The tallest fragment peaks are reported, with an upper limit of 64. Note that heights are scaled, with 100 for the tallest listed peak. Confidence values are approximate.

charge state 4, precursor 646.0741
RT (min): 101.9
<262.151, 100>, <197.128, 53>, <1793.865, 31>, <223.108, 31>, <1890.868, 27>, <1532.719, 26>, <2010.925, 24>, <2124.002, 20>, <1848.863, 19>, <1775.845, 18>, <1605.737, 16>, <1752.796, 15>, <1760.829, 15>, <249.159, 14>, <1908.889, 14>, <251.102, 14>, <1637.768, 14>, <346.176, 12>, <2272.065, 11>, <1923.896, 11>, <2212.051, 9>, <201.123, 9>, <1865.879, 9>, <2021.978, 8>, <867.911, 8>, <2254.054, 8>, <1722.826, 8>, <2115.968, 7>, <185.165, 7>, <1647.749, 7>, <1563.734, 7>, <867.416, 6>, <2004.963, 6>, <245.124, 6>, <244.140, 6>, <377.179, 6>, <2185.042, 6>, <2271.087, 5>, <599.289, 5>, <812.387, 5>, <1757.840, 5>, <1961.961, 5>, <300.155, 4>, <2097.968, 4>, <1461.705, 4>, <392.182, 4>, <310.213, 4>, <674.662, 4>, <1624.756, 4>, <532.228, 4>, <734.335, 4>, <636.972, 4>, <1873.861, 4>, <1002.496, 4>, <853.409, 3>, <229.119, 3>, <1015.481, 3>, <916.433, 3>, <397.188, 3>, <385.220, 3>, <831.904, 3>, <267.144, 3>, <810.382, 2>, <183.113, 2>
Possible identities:
1) PVISYIDAVTMAIREEMERDSR	98%
Share of listed intensity explained: 59%
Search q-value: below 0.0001
From protein: 2-oxoisovalerate dehydrogenase subunit beta (bfmBAB, A0A0B6AMB3)
Taxon: Priestia megaterium
Observed mass: 2580.267 Da
Annotated peaks:
<262.151, 100> y2, <197.128, 53> b2, <1793.865, 31> y15, <223.108, 31> internal SY-CO, <1890.868, 27> y16-H2O, <1532.719, 26> unknown, <2010.925, 24> unknown, <2124.002, 20> unknown, <1848.863, 19> unknown, <1775.845, 18> y15-H2O, <1605.737, 16> y13-H2O, <1752.796, 15> unknown, <1760.829, 15> unknown, <249.159, 14> unknown, <1908.889, 14> y16, <251.102, 14> internal SY, <1637.768, 14> unknown, <346.176, 12> unknown, <2272.065, 11> y19, <1923.896, 11> unknown, <2212.051, 9> unknown, <201.123, 9> internal IS, <1865.879, 9> unknown, <2021.978, 8> y17, <867.911, 8> unknown, <2254.054, 8> y19-H2O, <1722.826, 8> y14, <2115.968, 7> unknown, <185.165, 7> unknown, <1647.749, 7> unknown, <1563.734, 7> unknown, <867.416, 6> unknown, <2004.963, 6> y17-NH3, <245.124, 6> y2-NH3, <244.140, 6> y2-H2O, <377.179, 6> y3, <2185.042, 6> y18, <2271.087, 5> unknown, <599.289, 5> unknown, <812.387, 5> y13^2, <1757.840, 5> unknown, <1961.961, 5> unknown, <300.155, 4> internal IDA, <2097.968, 4> unknown, <1461.705, 4> unknown, <392.182, 4> internal YID, <310.213, 4> b3, <674.662, 4> y17^3, <1624.756, 4> unknown, <532.228, 4> unknown, <734.335, 4> unknown, <636.972, 4> y16^3, <1873.861, 4> unknown, <1002.496, 4> y17-H2O^2, <853.409, 3> y14-NH3^2, <229.119, 3> internal ID, <1015.481, 3> unknown, <916.433, 3> unknown, <397.188, 3> y6^2, <385.220, 3> unknown, <831.904, 3> unknown, <267.144, 3> y4^2, <810.382, 2> unknown, <183.113, 2> internal IS-H2O

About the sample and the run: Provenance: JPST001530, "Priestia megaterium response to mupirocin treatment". This one is from Priestia megaterium NBRC 15308 = ATCC 14581. Sample details: strain: NBRC 15308 (ATCC 14581). Proteins were cut into peptides with trypsin. The mass spectrometer used for acquisition was Q Exactive.